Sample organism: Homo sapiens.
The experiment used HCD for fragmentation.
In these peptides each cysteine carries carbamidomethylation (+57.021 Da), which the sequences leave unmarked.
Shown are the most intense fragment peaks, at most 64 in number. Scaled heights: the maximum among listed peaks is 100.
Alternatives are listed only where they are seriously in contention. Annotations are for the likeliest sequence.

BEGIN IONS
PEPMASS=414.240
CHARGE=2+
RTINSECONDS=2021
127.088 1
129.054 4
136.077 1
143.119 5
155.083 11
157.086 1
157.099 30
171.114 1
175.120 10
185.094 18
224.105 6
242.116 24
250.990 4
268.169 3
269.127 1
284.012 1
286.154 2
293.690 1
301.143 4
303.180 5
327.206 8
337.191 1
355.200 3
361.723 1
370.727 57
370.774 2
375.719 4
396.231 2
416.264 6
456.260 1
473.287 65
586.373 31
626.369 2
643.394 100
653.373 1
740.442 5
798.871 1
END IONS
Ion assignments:
* 127.088 = int(PG-CO)
* 143.119 = int(GL-CO)
* 155.083 = int(PG)
* 157.099 = a2
* 171.114 = int(GL)
* 175.120 = y1
* 185.094 = b2
* 224.105 = b3-H2O
* 242.116 = b3
* 268.169 = int(PGL)
* 286.154 = y2-NH3
* 293.690 = y5²⁺
* 303.180 = y2
* 327.206 = a4
* 337.191 = b4-H2O
* 355.200 = b4
* 370.727 = y7²⁺
* 416.264 = y3
* 456.260 = y4-NH3
* 473.287 = y4
* 586.373 = y5
* 626.369 = y6-NH3
* 643.394 = y6
* 653.373 = b7
* 740.442 = y7
What it could be: {"SPGLGLQR": 0.99}
PTMs: none | Molecular formula: C35H62N12O11 | Monoisotopic mass: 826.4661 Da | Matched intensity: 94% | Bonds covered: 7 of 7 | Source protein: PR domain zinc finger protein 14 (PRDM14, Q9GZV8) | Position in protein: 79-86 | Protein's organism: Homo sapiens